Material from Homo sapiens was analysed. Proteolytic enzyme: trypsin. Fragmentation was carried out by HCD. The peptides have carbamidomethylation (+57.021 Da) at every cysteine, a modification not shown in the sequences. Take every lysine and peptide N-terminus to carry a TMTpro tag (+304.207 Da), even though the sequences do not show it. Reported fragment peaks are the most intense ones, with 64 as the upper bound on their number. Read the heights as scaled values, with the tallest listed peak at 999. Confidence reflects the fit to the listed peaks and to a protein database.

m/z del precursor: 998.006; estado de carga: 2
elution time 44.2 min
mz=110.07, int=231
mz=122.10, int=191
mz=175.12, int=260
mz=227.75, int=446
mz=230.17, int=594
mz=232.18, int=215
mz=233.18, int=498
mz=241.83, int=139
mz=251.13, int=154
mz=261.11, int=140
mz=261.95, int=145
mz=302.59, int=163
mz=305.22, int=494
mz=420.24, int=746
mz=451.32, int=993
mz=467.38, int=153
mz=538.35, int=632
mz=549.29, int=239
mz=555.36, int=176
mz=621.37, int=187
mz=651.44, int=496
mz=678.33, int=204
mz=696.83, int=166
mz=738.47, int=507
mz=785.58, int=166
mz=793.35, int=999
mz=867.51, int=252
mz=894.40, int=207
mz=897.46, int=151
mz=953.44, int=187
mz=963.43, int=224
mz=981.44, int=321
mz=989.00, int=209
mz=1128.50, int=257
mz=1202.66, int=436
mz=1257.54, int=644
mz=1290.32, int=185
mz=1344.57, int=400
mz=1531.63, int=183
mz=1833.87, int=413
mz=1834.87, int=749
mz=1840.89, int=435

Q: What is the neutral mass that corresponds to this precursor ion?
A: By the relation M = (m/z − 1.00728) × 2, M is 1993.997 Da.

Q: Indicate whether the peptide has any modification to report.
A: No.

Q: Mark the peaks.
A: y1 +K (451.32), y2 +S (538.35), y3 +L (651.44), y4 +S (738.47), y5 +E (867.51), y8 +TSF (1202.66), b1 +D (420.24), b2 +E (549.29), b3 +E (678.33), b4 +D (793.35), b5 +T (894.40), b6 +S (981.44), b7 +F (1128.50), b8 +E (1257.54), b9 +S (1344.57), b6-H2O (963.43), a6 (953.44), parent-H2O²⁺ (989.00), tag ion (305.22)

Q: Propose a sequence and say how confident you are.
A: DEEDTSFESLSK
Certainty: 0.99
Lower-ranked matches: none in contention

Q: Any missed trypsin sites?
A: Zero missed sites.

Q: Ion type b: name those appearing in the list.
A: b1, b2, b3, b4, b5, b6, b7, b8 and b9.

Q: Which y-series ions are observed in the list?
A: y1, y2, y3, y4, y5 and y8.

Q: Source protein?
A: TRAF family member-associated NF-kappa-B activator (TANK, Q92844), residues 220 to 231.